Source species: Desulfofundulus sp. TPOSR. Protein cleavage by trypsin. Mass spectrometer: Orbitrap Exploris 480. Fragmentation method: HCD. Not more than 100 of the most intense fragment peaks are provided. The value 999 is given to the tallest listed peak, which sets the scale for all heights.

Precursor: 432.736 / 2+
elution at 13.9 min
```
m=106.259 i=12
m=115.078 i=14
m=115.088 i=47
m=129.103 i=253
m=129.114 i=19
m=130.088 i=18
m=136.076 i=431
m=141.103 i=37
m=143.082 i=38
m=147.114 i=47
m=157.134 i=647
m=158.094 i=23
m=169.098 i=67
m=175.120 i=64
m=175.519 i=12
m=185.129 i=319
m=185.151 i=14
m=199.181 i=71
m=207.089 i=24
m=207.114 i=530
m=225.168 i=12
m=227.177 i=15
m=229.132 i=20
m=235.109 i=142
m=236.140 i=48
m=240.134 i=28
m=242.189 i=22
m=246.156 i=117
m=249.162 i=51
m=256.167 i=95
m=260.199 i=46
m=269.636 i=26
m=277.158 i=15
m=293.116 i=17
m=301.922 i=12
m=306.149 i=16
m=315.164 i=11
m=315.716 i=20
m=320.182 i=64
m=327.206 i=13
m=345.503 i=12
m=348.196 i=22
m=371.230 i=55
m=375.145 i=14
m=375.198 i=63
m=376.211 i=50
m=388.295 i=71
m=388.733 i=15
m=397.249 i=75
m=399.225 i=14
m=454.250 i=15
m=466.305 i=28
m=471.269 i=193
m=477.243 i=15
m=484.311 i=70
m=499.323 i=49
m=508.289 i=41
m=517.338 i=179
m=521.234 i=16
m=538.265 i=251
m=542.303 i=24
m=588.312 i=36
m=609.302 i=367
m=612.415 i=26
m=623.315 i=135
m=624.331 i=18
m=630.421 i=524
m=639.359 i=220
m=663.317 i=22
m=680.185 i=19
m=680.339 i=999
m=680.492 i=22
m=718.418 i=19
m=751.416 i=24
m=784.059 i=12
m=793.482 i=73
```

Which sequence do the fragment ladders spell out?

The neutral mass calculated from the precursor m/z 432.736 and charge 2+ is 863.457 Da.

The y series is read from the C-terminus and starts from water plus a proton (19.018):
y1 175.120: +156.102 = R
y2 246.156: +71.036 = A
y3 375.198: +129.042 = E
y4 538.265: +163.067 = Y
y5 609.302: +71.037 = A
y6 680.339: +71.037 = A
MH+ - last y ion: 184.13 = tentatively A + L/I, order unknown

For the b series, read from the N-terminus and start from a proton (1.007):
b2 185.129: +184.122 = tentatively A + L/I, order unknown
b3 256.167: +71.038 = A
b4 327.206: +71.039 = A

Reading, N- to C-terminus: (184.122 Da)AAYEAR (unresolved stretches are given as masses).

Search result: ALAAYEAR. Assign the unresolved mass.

AL weighs 184.121, for the gap of 184.122.
Total: 863.450 Da calculated, 863.457 Da from the precursor.

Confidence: near certain
Matched peaks:
m/z 115.088: internal AA-CO
m/z 129.114: immonium R
m/z 136.076: immonium Y
m/z 143.082: internal AA
m/z 157.134: a2+
m/z 158.094: y1-NH3+
m/z 175.120: y1+
m/z 185.129: b2+
m/z 207.114: internal AY-CO
m/z 229.132: y2-NH3+
m/z 235.109: internal AY
m/z 246.156: y2+
m/z 256.167: b3+
m/z 269.636: y4++
m/z 293.116: internal YE
m/z 306.149: internal AAY
m/z 327.206: b4+
m/z 375.198: y3+
m/z 521.234: y4-NH3+
m/z 538.265: y4+
m/z 609.302: y5+
m/z 663.317: y6-NH3+
m/z 680.339: y6+